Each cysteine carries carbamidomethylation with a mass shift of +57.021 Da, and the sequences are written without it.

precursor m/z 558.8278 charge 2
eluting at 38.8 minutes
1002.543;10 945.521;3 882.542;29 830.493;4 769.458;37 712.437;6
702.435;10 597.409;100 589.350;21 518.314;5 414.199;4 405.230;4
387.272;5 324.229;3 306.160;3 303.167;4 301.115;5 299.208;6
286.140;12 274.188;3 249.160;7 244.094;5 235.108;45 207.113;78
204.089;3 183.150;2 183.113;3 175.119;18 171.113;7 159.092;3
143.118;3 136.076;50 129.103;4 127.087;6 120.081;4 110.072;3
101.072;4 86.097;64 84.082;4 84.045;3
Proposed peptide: AYLGDPILVR
ID confidence: 99%
Modifications: none
Calculated mass: 1115.6339 Da
Share of listed intensity explained: 79%
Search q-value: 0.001
Protein's organism: Candidatus Nitrospira
Observed mass: 1115.641 Da
Fragment matches: 597.409 y(5); 207.113 a(2); 86.097 Imm-L/I; 136.076 Imm-Y; 235.108 b(2); 769.458 y(7); 882.542 y(8); 175.119 y(1); 286.140 internal LGD; 171.113 internal LG; 299.208 y(5)^2; 712.437 y(6); 387.272 y(3); 324.229 internal PIL; 143.118 internal LG-CO; 274.188 y(2)

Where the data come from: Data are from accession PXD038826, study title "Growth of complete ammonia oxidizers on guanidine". The biological source of the sample is Candidatus Nitrospira inopinata. For digestion, trypsin was used. MS2 spectra: HCD, acquired on Q Exactive HF.